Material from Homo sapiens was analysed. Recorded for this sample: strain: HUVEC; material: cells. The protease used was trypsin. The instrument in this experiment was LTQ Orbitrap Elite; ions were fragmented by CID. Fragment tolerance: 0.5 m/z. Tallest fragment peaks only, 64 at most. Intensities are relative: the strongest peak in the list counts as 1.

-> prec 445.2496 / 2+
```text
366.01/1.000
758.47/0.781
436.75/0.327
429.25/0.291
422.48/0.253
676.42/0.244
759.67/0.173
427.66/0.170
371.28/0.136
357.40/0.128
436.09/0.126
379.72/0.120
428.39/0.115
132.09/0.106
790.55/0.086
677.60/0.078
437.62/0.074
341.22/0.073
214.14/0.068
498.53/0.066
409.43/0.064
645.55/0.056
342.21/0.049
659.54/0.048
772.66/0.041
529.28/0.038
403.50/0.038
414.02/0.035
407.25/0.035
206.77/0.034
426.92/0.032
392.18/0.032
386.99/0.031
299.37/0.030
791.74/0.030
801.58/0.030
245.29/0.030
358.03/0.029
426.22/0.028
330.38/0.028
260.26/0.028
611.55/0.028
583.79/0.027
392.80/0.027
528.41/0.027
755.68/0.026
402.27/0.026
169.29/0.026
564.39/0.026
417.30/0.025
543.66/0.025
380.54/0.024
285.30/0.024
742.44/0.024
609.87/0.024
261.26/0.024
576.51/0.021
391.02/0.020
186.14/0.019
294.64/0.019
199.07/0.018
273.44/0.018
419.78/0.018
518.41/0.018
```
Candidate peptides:
* VNFHFIL	99%
PTMs: none | Elemental formula: C45H64N10O9 | Error: -1.3 ppm | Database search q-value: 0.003 | Measured neutral mass: 888.485 Da | Termini: one end was not made by the enzyme
Annotation:
```text
366.01/1.000 n/a
758.47/0.781 b6
436.75/0.327 n/a
429.25/0.291 n/a
422.48/0.253 n/a
676.42/0.244 y5
759.67/0.173 b6 M+1
427.66/0.170 n/a
371.28/0.136 n/a
357.40/0.128 n/a
436.09/0.126 parent-18^2+
379.72/0.120 b6^2+
428.39/0.115 n/a
132.09/0.106 y1
790.55/0.086 y6
677.60/0.078 y5 M+1
437.62/0.074 n/a
341.22/0.073 n/a
214.14/0.068 b2
498.53/0.066 n/a
409.43/0.064 n/a
645.55/0.056 b5
342.21/0.049 n/a
659.54/0.048 n/a
772.66/0.041 n/a
529.28/0.038 y4
403.50/0.038 n/a
414.02/0.035 n/a
407.25/0.035 n/a
206.77/0.034 n/a
426.92/0.032 n/a
392.18/0.032 y3
386.99/0.031 n/a
299.37/0.030 n/a
791.74/0.030 y6 M+1
801.58/0.030 n/a
245.29/0.030 y2
358.03/0.029 n/a
426.22/0.028 n/a
330.38/0.028 n/a
260.26/0.028 n/a
611.55/0.028 n/a
583.79/0.027 n/a
392.80/0.027 n/a
528.41/0.027 n/a
755.68/0.026 n/a
402.27/0.026 n/a
169.29/0.026 n/a
564.39/0.026 n/a
417.30/0.025 n/a
543.66/0.025 n/a
380.54/0.024 n/a
285.30/0.024 n/a
742.44/0.024 n/a
609.87/0.024 n/a
261.26/0.024 n/a
576.51/0.021 n/a
391.02/0.020 n/a
186.14/0.019 a2
294.64/0.019 n/a
199.07/0.018 n/a
273.44/0.018 n/a
419.78/0.018 n/a
518.41/0.018 n/a
```